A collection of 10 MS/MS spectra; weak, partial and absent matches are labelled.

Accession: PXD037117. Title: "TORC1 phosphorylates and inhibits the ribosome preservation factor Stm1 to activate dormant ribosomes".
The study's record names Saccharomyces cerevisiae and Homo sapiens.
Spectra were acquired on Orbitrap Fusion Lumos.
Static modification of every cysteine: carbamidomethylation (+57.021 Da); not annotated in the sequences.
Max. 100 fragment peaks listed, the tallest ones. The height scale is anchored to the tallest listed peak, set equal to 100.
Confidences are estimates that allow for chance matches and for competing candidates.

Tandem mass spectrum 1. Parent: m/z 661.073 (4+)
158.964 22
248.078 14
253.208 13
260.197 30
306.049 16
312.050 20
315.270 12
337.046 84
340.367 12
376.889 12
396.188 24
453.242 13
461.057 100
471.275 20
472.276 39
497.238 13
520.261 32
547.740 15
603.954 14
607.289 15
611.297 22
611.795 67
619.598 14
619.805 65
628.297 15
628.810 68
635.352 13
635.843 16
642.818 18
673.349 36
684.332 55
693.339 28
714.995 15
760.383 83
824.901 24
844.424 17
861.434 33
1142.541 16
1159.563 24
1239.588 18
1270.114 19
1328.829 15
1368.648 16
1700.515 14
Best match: unidentified

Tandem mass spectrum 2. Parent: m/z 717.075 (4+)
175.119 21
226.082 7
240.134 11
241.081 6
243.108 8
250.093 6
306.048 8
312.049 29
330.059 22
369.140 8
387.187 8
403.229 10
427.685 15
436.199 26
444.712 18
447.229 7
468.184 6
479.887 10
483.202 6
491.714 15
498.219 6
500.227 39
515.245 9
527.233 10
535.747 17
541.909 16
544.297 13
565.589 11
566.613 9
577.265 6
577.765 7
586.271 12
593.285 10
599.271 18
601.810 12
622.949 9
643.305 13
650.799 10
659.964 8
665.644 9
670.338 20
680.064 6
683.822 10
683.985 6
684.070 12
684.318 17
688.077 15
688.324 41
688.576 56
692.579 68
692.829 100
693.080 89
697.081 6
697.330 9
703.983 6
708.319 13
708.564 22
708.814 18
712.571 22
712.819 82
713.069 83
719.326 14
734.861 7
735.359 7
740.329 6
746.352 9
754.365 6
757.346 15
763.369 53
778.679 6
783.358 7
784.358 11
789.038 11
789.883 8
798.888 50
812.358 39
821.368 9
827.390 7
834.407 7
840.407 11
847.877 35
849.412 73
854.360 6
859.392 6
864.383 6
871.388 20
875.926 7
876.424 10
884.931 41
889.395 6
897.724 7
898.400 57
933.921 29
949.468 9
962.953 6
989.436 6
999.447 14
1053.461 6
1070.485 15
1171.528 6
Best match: KEEQQNNQATAGEHDAS(+79.97)ITRSSLDR
Match confidence: 40%
Could also be: KEEQQNNQATAGEHDASITRSS(+79.97)LDR, 25%; KEEQQNNQATAGEHDASITRS(+79.97)SLDR, 20%; KEEQQNNQATAGEHDASIT(+79.97)RSSLDR, 10%
Same sequence; the site is what is uncertain.
Peak labels, taking the likeliest candidate:
  175.119 y1+
  403.229 y3+
  593.285 y10++
  650.799 y11++
  719.326 y12++
  479.887 y12+++
  812.358 y14++
  541.909 y14+++
  847.877 y15++
  565.589 y15+++
  898.400 y16++
  599.271 y16+++
  933.921 y17++
  622.949 y17+++
  387.187 b3+
  515.245 b4+
  643.305 b5+
  757.346 b6+
  871.388 b7+
  436.199 b7++
  999.447 b8+
  500.227 b8++
  1070.485 b9+
  535.747 b9++
  1171.528 b10+
  586.271 b10++
  897.724 b24+++
  544.297 y10-H3PO4++
  601.810 y11-H3PO4++
  670.338 y12-H3PO4++
  734.861 y13-H3PO4++
  763.369 y14-H3PO4++
  798.888 y15-H3PO4++
  849.412 y16-H3PO4++
  889.395 y16-H2O++
  884.931 y17-H3PO4++
  989.436 y18-NH3++
  240.134 b2-H2O+
  498.219 b4-NH3+
  854.360 b7-NH3+
  427.685 b7-NH3++
  491.714 b8-NH3++
  1053.461 b9-NH3+
  527.233 b9-NH3++
  577.265 b10-H2O++
  692.579 prec-H3PO4++++
  712.571 prec-H2O++++
  712.819 prec-NH3++++
  243.108 internal QN
  577.765 b10-H2O++ 13C
  692.829 prec-H3PO4++++ 13C
  693.080 prec-H3PO4++++ 13C2
  713.069 prec-NH3++++ 13C
  735.359 y13-H3PO4++ 13C

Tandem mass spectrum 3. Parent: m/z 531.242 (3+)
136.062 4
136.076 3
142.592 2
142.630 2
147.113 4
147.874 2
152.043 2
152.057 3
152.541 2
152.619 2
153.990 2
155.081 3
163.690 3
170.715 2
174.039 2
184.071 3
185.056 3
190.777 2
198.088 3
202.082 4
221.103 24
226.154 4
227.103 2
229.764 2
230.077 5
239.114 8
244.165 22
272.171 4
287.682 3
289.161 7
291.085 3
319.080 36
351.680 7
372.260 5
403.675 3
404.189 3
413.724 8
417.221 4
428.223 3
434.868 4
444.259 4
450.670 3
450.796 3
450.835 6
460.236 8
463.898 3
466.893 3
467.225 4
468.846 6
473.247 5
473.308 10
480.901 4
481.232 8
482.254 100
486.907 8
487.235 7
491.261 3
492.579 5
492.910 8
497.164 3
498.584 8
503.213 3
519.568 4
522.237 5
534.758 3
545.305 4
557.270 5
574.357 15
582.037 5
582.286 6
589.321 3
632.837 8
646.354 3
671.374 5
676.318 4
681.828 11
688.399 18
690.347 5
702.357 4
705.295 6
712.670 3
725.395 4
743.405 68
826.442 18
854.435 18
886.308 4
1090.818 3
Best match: NDSRS(+79.97)YTNTTKPK
Match confidence: 80%
Could also be: NDS(+79.97)RSYTNTTKPK, 15%
Same sequence; the site is what is uncertain.
Peak labels, taking the likeliest candidate:
  147.113 y1+
  244.165 y2+
  372.260 y3+
  473.308 y4+
  574.357 y5+
  287.682 y5++
  688.399 y6+
  681.828 y11++
  230.077 b2+
  226.154 y2-H2O+
  671.374 y6-NH3+
  589.321 y10-H3PO4++
  632.837 y11-H3PO4++
  690.347 y12-H3PO4++
  705.295 b6-H3PO4+
  886.308 b7-H2O+
  403.675 b7-H3PO4++
  202.082 a2+
  498.584 prec-H3PO4+++
  136.076 immonium Y

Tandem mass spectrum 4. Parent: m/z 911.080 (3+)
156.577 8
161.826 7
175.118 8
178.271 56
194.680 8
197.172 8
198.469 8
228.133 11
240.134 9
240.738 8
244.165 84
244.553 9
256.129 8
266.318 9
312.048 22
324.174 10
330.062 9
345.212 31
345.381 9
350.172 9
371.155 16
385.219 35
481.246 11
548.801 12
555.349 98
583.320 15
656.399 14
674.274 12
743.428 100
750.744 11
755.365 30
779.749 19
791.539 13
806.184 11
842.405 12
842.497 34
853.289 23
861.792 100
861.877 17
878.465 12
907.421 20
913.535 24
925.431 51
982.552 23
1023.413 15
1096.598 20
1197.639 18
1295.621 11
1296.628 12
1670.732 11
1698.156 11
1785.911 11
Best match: KQQPTGDST(+79.97)PSGTATNS(+79.97)AVSTPLTPK
Match confidence: 90%
Could also be: KQQPTGDS(+79.97)TPSGTATNS(+79.97)AVSTPLTPK, 5%
Same sequence; the site is what is uncertain.
Calculated mass: 2730.2151 Da
Peak labels, taking the likeliest candidate:
  244.165 y2+
  345.212 y3+
  555.349 y5+
  656.399 y6+
  743.428 y7+
  842.497 y8+
  913.535 y9+
  1295.621 y12+
  385.219 b3+
  583.320 b5+
  755.365 b7+
  842.405 b8+
  1023.413 b9+
  982.552 y10-H3PO4+
  1096.598 y11-H3PO4+
  548.801 y11-H3PO4++
  1197.639 y12-H3PO4+
  240.134 b2-NH3+
  925.431 b9-H3PO4+
  674.274 b13-H2O++
  256.129 internal PTG
  371.155 internal PTGD
  1296.628 y12+ 13C

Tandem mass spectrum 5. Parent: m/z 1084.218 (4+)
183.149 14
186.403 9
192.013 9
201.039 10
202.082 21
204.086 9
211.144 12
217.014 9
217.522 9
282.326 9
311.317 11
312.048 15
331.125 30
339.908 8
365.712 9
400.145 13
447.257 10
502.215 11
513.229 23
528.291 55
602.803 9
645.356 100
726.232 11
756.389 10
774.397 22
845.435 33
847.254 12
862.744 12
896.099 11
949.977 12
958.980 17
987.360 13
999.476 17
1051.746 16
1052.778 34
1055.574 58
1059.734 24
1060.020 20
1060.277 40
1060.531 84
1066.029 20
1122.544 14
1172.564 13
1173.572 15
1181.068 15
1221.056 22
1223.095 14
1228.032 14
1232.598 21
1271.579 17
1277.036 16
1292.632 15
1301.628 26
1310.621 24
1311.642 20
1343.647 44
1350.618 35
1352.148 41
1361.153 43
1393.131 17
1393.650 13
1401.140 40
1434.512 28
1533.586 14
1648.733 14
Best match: not identified

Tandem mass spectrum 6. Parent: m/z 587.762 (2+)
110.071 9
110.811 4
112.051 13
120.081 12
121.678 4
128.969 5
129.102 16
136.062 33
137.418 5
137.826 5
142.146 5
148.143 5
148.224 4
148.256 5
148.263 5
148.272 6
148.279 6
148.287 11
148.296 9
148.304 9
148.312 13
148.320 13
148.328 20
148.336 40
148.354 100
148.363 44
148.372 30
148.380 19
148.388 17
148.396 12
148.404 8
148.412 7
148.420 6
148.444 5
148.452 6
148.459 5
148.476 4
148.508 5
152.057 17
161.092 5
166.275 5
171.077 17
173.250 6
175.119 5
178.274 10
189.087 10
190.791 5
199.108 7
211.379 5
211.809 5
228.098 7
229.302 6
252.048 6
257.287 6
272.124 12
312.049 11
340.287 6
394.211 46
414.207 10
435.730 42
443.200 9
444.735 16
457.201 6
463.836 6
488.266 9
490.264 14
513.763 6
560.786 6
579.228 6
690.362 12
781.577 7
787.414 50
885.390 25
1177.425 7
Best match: TSTPTTMLS(+79.97)R
Match confidence: 75%
Could also be: TSTPT(+79.97)TMLSR, 10%; TSTPTT(+79.97)MLSR, 10%
Same sequence; the site is what is uncertain.
Peak labels, taking the likeliest candidate:
  175.119 y1+
  885.390 y7+
  443.200 y7++
  189.087 b2+
  488.266 y4-H3PO4+
  690.362 y6-H3PO4+
  787.414 y7-H3PO4+
  394.211 y7-H3PO4++
  444.735 y8-H3PO4++
  171.077 b2-H2O+
  272.124 b3-H2O+
  161.092 a2+
  579.228 prec-NH3++

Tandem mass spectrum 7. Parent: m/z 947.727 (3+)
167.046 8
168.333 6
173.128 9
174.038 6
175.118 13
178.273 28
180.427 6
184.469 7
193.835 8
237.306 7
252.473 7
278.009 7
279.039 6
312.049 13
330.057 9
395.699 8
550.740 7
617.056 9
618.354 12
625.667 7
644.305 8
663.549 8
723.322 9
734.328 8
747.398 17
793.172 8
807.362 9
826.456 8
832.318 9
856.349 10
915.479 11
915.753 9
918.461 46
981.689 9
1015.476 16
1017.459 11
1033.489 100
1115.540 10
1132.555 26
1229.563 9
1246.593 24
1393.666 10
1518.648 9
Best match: no reliable match

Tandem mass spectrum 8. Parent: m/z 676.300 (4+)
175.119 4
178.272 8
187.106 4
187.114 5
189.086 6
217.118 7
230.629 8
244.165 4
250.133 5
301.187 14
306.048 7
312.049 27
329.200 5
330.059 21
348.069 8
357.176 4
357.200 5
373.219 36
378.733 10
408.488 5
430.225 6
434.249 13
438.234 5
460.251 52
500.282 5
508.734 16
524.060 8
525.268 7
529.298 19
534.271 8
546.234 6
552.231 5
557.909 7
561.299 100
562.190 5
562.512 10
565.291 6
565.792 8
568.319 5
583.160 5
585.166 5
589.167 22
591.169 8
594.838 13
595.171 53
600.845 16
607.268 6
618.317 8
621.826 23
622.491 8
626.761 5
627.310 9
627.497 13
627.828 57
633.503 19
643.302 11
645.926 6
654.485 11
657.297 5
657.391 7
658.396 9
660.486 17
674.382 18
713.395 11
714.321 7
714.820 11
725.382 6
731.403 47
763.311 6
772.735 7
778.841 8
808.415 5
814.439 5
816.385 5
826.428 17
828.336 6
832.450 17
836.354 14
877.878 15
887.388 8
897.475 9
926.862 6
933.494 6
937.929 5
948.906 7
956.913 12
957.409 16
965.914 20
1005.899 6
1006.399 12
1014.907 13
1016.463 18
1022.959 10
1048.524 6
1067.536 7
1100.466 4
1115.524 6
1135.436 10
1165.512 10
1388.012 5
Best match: KKNESNDAEVS(+79.97)ENEDTTGLTSPTR
Match confidence: 99%
Could also be: n/a
Calculated mass: 2701.1716 Da
Peak labels:
  175.119 y1+
  373.219 y3+
  187.114 y3++
  460.251 y4+
  230.629 y4++
  561.299 y5+
  674.382 y6+
  731.403 y7+
  832.450 y8+
  933.494 y9+
  1048.524 y10+
  500.282 b4+
  816.385 b7+
  1016.463 b9+
  508.734 b9++
  1115.524 b10+
  763.311 b13++
  1014.907 b18++
  713.395 y7-H2O+
  357.200 y7-H2O++
  814.439 y8-H2O+
  657.297 b12-H3PO4++
  714.321 b13-H3PO4++
  778.841 b14-H3PO4++
  836.354 b15-H3PO4++
  926.862 b16-H2O++
  965.914 b18-H3PO4++
  1005.899 b18-H2O++
  1006.399 b18-NH3++
  189.086 internal TS
  714.820 b13-H3PO4++ 13C

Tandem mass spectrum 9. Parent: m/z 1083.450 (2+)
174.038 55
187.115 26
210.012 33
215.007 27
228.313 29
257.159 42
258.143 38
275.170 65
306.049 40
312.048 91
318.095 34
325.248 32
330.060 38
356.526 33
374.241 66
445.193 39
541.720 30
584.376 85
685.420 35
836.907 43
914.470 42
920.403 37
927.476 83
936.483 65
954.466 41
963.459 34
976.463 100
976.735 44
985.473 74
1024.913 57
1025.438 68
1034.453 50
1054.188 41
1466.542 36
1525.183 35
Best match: unidentified

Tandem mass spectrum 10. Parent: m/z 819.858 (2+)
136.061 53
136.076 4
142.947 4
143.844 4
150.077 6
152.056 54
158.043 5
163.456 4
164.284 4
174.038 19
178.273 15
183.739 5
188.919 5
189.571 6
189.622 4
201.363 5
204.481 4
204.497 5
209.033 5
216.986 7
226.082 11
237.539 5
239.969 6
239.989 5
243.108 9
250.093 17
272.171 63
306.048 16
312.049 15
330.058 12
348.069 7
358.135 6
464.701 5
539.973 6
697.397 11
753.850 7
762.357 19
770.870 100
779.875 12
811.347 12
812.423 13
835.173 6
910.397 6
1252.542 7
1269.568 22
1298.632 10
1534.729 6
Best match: no confident match